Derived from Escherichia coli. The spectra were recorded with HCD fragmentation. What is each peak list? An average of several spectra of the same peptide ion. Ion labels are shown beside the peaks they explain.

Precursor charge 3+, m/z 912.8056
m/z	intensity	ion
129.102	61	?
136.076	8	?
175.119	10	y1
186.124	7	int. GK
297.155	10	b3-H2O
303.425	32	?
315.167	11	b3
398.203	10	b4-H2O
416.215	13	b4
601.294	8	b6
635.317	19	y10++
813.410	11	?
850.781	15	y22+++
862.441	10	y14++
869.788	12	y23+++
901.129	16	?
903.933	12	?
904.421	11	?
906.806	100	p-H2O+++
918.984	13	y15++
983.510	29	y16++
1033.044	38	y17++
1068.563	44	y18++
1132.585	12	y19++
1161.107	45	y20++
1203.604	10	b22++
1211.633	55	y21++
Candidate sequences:
  EGKTGQAVELVNQLPQELNDNQRR 90%
PTMs: none; Chemical formula: C113H190N38O41; Calculated monoisotopic mass: 2735.3951 Da; Intensity explained: 76%; Bonds covered: 13 of 23; Order taken from the database: V11-L14, P15-Q22